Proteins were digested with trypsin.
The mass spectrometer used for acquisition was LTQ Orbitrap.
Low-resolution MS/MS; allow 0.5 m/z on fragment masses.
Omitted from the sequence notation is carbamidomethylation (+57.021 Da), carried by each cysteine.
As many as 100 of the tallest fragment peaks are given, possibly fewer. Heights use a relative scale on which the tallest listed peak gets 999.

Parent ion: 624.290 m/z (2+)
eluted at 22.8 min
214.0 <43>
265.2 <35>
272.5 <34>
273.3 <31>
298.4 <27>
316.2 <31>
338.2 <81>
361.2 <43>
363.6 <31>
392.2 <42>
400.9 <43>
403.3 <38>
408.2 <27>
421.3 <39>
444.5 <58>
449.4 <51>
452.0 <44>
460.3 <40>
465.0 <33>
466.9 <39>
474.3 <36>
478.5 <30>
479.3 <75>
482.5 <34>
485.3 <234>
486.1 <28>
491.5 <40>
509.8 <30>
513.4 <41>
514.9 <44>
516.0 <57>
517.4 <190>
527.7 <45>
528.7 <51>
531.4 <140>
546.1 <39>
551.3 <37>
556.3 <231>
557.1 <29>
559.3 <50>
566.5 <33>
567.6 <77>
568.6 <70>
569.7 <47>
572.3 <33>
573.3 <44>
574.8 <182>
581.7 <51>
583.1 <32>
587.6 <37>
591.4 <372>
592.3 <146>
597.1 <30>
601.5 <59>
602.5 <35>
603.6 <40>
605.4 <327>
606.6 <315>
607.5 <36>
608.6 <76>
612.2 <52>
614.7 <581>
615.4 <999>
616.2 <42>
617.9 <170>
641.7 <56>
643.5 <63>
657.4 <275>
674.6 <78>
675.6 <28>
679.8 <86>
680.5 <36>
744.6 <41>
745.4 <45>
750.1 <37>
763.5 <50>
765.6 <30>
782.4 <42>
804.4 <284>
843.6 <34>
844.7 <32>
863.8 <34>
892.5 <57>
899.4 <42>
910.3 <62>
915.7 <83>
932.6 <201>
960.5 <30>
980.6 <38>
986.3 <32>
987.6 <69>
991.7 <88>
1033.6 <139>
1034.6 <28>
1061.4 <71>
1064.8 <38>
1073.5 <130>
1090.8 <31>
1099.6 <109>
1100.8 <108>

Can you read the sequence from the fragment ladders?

Neutral mass 1246.565 Da (precursor m/z 624.290, 2+).

y fragments, read from the C-terminus, starting with one water and one proton (19.018):
y2 338.2: +319.2 = a gap that may be R + Y (this step gives no order)
y3 485.3: +147.1 = a mass that would fit F, or M(+15.99)
y4 556.3: +71.0 = A
y5 657.4: +101.1 = T
y6 804.4: +147.0 = F
y7 932.6: +128.2 = K/Q
From the last y ion up to MH+: 315.0 = a gap that may be E + W (this step gives no order)

b ladder from the N-terminus, baseline proton = 1.007:
b ion 316.2: +315.2 = a gap that may be E + W (this step gives no order)
b ion 591.4: +275.2 = a gap that may be C(+57.02) + D, or F + K/Q, or K/Q + M(+15.99) (this step gives no order)
b ion 763.5: +172.1 = a gap that may be A + T, or D + G (this step gives no order)
b ion 1073.5: +310.0 = a gap that may be F + Y, or M(+15.99) + Y (this step gives no order)
Gap from the last b ion to MH+ - H2O: 156.1 = R

Given the precursor mass, the b ion at 1073.5 and the y ion at 338.2 break bonds that are 163.1 apart: Y

So far the sequence reads [315.2 Da](K/Q)FTA[147.1 Da]YR, with masses in place of the unread parts.

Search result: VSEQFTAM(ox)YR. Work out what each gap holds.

VSE weighs 315.143, for the gap of 315.2.
M(ox) weighs 147.035, for the gap of 147.1.
Whole peptide: calculated 1246.565 Da, measured 1246.565.

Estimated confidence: very high, 99%
Identified fragments: b3 at 316.2, y2 at 338.2, y3 at 485.3, y8++ at 531.4, y4 at 556.3, y9++ at 574.8, b5 at 591.4, b5 M+1 at 592.3, prec-H2O++ at 615.4, y5 at 657.4, b7-H2O at 745.4, b7 at 763.5, y6 at 804.4, b8-H2O at 892.5, y7 at 932.6, b9 at 1073.5